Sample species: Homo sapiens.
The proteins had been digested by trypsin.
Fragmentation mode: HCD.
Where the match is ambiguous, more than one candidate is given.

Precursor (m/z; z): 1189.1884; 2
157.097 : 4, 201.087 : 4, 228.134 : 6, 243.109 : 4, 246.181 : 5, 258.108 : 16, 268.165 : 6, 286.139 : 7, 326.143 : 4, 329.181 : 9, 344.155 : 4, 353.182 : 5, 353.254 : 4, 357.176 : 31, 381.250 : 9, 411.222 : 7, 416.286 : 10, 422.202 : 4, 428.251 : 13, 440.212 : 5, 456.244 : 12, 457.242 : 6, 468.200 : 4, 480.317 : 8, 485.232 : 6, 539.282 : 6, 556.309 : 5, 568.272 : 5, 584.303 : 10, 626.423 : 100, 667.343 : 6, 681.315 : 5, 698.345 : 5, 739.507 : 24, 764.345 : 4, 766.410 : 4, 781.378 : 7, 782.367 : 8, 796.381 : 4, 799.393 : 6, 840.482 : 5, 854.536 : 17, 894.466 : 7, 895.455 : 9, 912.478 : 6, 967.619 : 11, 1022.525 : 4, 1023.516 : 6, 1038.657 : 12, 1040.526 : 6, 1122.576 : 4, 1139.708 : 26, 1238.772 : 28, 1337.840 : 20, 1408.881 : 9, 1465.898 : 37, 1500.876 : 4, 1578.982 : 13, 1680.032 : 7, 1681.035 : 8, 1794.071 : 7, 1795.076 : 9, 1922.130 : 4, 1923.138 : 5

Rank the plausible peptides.
1. VGEAVQNTLGAVVTAIDIPLGLVK, confident, 99%

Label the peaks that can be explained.
246.18 is y2 +VK, 416.29 is y4 +GL, 626.42 is y6 +PL, 739.51 is y7 +I, 854.54 is y8 +D, 967.62 is y9 +I, 1038.66 is y10 +A, 1139.71 is y11 +T, 1238.77 is y12 +V, 1337.84 is y13 +V, 1408.88 is y14 +A, 1465.90 is y15 +G, 1578.98 is y16 +L, 1680.03 is y17 +T, 1794.07 is y18 +N, 1922.13 is y19 +Q, 157.10 is b2 +VG, 286.14 is b3 +E, 357.18 is b4 +A, 456.24 is b5 +V, 584.30 is b6 +Q, 698.35 is b7 +N, 799.39 is b8 +T, 912.48 is b9 +L, 681.32 is b7-NH3, 781.38 is b8-H2O, 782.37 is b8-NH3, 894.47 is b9-H2O, 895.46 is b9-NH3, 1022.53 is b11-H2O, 1023.52 is b11-NH3, 1122.58 is b12-NH3, 329.18 is a4, 428.25 is a5, 556.31 is a6, 201.09 is internal EA, 228.13 is internal VQ, 243.11 is internal QN, 258.11 is internal GEA, 268.17 is internal PLG, 326.14 is internal QNT-H2O, 344.16 is internal QNT, 381.25 is internal IPLG, 457.24 is internal QNTL, 480.32 is internal PLGLV, 1681.04 is y17 M+1, 1795.08 is y18 M+1, 1923.14 is y19 M+1

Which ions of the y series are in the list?
y2, y4, y6, y7, y8, y9, y10, y11, y12, y13, y14, y15, y16, y17, y18 and y19.